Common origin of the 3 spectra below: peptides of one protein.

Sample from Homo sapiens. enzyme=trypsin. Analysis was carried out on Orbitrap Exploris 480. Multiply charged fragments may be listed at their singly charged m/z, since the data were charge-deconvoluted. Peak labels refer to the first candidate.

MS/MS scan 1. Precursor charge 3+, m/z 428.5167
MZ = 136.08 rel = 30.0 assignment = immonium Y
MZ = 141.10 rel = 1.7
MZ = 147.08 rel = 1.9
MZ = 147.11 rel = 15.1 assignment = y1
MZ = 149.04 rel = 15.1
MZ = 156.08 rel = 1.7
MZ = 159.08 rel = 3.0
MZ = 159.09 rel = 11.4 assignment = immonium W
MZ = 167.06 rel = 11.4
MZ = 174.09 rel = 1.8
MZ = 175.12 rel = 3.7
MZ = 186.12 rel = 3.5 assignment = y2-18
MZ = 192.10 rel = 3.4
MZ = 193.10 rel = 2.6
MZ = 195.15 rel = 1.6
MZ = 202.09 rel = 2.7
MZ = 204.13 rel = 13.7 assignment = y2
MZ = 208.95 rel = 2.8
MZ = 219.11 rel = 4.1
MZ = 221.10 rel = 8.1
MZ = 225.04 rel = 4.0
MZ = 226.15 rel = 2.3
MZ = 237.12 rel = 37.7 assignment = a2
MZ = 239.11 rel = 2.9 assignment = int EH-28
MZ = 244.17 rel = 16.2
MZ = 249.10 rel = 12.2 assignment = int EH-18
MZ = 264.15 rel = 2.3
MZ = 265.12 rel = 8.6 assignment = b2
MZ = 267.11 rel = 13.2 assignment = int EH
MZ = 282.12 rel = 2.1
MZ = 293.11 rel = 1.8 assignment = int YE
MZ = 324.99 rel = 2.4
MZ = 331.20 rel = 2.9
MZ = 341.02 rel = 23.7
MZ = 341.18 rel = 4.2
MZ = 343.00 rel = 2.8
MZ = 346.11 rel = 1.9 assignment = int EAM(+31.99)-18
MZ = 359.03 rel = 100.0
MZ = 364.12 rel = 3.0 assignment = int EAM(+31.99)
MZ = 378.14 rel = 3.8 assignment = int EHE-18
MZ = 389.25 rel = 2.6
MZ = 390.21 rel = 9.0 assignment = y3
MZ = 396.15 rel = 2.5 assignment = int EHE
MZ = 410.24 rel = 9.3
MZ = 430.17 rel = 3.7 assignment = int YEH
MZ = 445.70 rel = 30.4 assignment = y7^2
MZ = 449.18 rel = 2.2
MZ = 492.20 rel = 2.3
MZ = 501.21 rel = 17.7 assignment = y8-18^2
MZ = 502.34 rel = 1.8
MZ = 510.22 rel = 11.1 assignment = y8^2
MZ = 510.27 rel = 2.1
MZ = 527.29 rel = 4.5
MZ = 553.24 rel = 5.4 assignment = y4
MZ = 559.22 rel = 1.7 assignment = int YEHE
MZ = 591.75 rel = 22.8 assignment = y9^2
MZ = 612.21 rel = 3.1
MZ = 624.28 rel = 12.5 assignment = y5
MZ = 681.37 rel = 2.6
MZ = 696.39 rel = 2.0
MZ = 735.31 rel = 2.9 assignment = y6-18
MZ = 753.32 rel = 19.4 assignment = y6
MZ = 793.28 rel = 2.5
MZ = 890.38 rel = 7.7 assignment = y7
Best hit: TYEHEAM(+31.99)WGK [probable, 85%] or something unlisted [outside chance, 15%]

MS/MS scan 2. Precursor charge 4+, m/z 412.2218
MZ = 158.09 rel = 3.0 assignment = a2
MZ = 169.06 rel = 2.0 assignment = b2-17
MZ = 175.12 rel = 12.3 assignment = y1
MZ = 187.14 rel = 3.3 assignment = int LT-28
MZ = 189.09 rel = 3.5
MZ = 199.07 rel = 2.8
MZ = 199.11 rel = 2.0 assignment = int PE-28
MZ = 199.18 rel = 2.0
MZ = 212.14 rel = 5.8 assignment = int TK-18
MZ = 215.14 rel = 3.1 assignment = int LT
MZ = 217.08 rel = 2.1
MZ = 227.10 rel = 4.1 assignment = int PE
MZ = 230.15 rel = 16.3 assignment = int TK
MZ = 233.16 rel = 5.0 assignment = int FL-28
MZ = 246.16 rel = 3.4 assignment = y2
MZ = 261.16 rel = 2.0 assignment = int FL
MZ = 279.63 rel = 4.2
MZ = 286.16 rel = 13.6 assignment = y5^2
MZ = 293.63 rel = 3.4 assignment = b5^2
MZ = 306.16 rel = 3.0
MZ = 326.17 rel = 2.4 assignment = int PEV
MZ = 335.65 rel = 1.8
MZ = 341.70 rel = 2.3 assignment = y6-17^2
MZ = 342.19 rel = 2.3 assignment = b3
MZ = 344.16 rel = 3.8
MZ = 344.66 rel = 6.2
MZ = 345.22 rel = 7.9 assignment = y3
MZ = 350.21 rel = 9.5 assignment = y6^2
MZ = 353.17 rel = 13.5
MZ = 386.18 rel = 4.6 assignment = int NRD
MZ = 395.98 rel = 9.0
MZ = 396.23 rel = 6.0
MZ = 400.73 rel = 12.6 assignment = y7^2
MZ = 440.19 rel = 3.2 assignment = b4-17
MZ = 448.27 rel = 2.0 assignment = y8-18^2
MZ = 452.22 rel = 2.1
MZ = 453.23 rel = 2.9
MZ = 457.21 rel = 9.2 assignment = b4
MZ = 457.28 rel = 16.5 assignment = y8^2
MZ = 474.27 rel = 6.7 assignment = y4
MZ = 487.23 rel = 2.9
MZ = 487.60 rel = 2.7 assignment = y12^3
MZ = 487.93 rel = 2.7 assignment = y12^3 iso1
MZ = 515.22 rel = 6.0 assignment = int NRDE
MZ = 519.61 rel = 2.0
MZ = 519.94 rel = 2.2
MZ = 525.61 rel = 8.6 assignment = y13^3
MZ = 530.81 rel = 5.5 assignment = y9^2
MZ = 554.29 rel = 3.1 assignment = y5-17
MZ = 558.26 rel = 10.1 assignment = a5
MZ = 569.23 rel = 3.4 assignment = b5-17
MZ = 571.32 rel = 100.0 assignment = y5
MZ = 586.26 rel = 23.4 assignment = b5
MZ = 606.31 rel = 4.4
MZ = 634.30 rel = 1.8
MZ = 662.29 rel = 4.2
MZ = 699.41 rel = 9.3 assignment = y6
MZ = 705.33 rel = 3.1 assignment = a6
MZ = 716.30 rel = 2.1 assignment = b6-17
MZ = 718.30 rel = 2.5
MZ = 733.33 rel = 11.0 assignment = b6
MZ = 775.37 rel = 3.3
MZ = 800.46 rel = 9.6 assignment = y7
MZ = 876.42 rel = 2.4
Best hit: ANRDEFLTKPEVAR [secure, 99%]

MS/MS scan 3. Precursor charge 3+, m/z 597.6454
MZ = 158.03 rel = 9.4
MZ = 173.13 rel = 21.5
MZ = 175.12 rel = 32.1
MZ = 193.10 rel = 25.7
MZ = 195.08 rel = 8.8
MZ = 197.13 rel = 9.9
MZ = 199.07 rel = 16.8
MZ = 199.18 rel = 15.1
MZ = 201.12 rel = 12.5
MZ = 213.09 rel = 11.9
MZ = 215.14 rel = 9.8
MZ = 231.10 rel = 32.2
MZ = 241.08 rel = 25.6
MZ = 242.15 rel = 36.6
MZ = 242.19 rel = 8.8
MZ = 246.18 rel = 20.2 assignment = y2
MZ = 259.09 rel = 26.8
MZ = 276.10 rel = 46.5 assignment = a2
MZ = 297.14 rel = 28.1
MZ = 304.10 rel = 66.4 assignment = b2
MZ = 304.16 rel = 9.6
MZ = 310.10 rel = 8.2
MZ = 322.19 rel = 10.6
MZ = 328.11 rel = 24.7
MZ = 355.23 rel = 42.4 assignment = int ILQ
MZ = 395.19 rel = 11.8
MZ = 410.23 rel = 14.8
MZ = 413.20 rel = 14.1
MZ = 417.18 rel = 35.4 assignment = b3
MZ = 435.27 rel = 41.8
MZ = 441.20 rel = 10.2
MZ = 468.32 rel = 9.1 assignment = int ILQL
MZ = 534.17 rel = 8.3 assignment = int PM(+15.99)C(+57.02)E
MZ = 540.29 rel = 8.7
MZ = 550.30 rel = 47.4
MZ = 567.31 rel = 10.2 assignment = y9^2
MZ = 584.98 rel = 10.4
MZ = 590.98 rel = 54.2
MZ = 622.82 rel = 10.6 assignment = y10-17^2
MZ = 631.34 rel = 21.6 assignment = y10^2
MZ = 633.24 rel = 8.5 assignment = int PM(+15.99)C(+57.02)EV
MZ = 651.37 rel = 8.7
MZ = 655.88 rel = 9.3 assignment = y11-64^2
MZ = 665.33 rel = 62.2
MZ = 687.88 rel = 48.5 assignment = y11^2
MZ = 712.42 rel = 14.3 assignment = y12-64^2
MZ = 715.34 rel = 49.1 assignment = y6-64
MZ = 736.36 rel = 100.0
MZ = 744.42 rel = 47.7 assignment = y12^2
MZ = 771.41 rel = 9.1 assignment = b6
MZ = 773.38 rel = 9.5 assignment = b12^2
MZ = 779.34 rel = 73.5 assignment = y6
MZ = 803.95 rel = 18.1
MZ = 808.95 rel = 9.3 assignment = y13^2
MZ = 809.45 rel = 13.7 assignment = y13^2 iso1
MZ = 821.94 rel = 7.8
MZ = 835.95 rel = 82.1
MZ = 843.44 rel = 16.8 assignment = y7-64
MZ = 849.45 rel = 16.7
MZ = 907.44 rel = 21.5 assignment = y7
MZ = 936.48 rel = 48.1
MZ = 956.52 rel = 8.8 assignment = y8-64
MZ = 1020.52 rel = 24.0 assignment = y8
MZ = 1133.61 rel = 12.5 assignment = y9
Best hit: C(+71.04)EILQLLKPM(+15.99)C(+57.02)EVK [probable, 85%] or something unlisted [outside chance, 15%]

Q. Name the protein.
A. Serine-protein kinase ATM (ATM, Q13315).